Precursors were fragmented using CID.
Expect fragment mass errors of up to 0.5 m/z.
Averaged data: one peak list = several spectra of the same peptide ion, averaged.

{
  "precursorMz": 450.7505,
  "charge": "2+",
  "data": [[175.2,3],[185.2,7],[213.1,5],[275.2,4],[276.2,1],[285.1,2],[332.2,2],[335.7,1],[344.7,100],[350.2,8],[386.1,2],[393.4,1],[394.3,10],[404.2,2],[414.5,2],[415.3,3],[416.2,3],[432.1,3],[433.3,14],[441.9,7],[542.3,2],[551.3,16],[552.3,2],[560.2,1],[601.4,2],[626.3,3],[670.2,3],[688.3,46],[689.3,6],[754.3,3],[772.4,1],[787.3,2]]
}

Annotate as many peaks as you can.
275.2: y3 +GAK, 404.2: y4 +E, 551.3: y5 +F, 688.3: y6 +H, 344.7: y6(2+), 787.3: y7 +V, 394.3: y7(2+), 213.1: b2 +IV, 350.2: b3 +H, 626.3: b5 +FE, 754.3: b7 +GA, 332.2: b3-H2O, 185.2: a2, 441.9: prec-H2O(2+), 552.3: y5 isotope, 689.3: y6 isotope

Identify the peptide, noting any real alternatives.
#1 IVHFEGAK - 99%

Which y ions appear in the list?
y3, y4, y5, y6 and y7.

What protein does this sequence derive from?
Oxalate--CoA ligase (pcs60, O74976), residues 141 to 148.

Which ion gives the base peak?
The peak at m/z 344.7 is y6(2+): the last 6 residues (HFEGAK), charge 2+.

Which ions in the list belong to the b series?
b2, b3, b5 and b7.